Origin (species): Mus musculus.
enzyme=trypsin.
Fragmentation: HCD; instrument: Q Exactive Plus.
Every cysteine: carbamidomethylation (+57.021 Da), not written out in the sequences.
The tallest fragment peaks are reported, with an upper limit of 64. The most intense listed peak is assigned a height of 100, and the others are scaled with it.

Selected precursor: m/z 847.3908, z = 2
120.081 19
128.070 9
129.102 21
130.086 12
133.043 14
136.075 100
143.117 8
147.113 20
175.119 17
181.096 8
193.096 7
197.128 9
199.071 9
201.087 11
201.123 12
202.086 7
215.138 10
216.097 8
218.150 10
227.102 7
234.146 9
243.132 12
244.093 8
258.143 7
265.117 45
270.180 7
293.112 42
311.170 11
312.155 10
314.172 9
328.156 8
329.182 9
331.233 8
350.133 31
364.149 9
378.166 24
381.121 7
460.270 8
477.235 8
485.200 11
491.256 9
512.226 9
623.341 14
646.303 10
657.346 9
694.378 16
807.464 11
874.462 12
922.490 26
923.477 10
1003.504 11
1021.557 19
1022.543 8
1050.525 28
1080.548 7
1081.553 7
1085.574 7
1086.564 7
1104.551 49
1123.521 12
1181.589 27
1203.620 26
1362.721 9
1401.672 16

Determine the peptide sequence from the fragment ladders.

The precursor's neutral mass is 1692.767 Da, given m/z 847.3908 and charge 2+.

y ions read from the C-terminal end; the starting point is water plus a proton (19.018):
y1 147.113: +128.095 = K
y2 218.150: +71.037 = A
y3 331.233: +113.083 = L/I
y4 460.270: +129.037 = E
y5 623.341: +163.071 = Y
y6 694.378: +71.037 = A
y7 807.464: +113.086 = L/I
y8 922.490: +115.026 = D
y9 1021.557: +99.067 = V
y10 1181.589: +160.032 = C(+57.02)
y12 1401.672: +220.083 = perhaps G + Y (order unknown)
From the last y ion to the whole peptide (MH+): 292.10 = perhaps E + Y (order unknown)

The b ladder begins at 1.007 (a proton) and is read from the N-terminus:
b2 293.112: +292.105 = perhaps E + Y (order unknown)
b3 350.133: +57.021 = G

Given the precursor mass, the b ion at 350.133 and the y ion at 1181.589 break bonds that are 163.06 apart: Y

Sequence with mass gaps: [292.105 Da]GYCVDLAYELAK. Each L may be isoleucine.

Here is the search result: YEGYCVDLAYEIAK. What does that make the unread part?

Gap 292.105 -> YE (292.106)
Calculated mass 1692.771 Da; observed 1692.767 Da.

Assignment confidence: confident
Annotation:
129.102  y1-18
130.086  y1-17
133.043  Imm-C(cam)
136.075  Imm-Y
147.113  y1
201.123  y2-17
215.138  EI-28 internal
218.150  y2
243.132  EI internal
265.117  a2
293.112  b2
314.172  EIA internal
331.233  y3
350.133  b3
364.149  AYE internal
381.121  GYC internal
460.270  y4
477.235  LAYE internal
623.341  y5
694.378  y6
807.464  y7
922.490  y8
1021.557  y9
1181.589  y10
1401.672  y12